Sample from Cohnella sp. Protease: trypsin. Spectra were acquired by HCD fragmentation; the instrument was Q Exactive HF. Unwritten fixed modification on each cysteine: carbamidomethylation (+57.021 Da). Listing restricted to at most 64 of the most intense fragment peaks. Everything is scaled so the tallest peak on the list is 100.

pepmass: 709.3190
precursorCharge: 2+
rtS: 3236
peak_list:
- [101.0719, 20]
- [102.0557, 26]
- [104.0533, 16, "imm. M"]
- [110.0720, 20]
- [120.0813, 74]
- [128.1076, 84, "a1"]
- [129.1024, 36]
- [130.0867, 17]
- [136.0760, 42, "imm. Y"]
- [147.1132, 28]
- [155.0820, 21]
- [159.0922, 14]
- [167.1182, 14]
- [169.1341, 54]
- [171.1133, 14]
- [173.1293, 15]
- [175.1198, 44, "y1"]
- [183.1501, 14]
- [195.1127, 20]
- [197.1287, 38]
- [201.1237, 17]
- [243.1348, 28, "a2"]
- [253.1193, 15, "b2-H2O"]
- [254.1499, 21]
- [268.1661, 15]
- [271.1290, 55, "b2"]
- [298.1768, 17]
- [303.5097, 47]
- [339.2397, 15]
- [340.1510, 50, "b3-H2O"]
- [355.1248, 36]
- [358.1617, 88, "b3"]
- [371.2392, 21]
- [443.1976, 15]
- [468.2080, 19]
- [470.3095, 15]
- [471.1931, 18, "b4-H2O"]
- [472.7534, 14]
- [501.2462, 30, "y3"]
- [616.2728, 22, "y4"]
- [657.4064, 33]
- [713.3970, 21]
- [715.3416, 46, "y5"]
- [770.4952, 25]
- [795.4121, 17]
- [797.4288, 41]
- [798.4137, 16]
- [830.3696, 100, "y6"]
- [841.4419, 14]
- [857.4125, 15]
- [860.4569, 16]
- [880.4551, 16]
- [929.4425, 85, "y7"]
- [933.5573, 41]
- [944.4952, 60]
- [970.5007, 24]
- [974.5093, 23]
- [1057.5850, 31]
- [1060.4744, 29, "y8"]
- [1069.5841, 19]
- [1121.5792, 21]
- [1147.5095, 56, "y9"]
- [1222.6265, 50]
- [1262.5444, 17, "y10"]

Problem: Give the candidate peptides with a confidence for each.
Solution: [Acetyl]-LDSMVDVDYYR - probable, 90%

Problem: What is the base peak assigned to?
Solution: m/z 830.3696 represents y6, namely the last 6 residues (DVDYYR), charge 1+.

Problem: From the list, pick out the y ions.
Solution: y1, y3, y4, y5, y6, y7, y8, y9 and y10.

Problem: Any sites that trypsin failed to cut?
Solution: Count: 0.

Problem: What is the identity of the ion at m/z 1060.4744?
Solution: The ion y8 gives the peak at m/z 1060.4744; it corresponds to the last 8 residues (MVDVDYYR), charge 1+.